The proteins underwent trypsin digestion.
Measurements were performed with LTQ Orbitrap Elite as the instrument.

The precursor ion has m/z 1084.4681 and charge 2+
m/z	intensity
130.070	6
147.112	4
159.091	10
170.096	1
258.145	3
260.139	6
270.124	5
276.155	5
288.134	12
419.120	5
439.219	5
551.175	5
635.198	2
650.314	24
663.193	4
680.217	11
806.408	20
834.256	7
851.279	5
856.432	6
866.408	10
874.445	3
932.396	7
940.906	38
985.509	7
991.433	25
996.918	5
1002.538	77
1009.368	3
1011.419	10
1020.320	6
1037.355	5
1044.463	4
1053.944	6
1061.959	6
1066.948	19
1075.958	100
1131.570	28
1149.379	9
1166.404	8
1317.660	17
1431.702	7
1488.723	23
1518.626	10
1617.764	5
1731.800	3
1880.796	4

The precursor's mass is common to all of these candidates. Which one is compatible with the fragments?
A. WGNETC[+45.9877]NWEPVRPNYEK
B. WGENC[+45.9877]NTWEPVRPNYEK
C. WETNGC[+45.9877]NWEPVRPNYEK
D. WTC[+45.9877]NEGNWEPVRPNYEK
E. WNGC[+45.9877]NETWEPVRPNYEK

Option D.

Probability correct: 99%
Assignments: 147.11 y1 +K | 276.16 y2 +E | 439.22 y3 +Y | 650.31 y5 +PN | 806.41 y6 +R | 1002.54 y8 +PV | 1131.57 y9 +E | 1317.66 y10 +W | 1431.70 y11 +N | 1488.72 y12 +G | 1617.76 y13 +E | 1731.80 y14 +N | 866.41 y14²⁺ | 1880.80 y15 +C[+45.9877] | 940.91 y15²⁺ | 991.43 y16²⁺ +T | 288.13 b2 +WT | 551.18 b4 +C[+45.9877]N | 680.22 b5 +E | 851.28 b7 +GN | 1037.36 b8 +W | 1166.40 b9 +E | 1518.63 b12 +PVR | 1011.42 b16²⁺ | 258.15 y2-H2O | 985.51 y8-NH3 | 932.40 y15-NH3²⁺ | 270.12 b2-H2O | 419.12 b3-H2O | 663.19 b5-NH3 | 834.26 b7-NH3 | 1149.38 b9-NH3 | 260.14 a2 | 1009.37 a8 | 1075.96 p-NH3²⁺ | 159.09 immonium W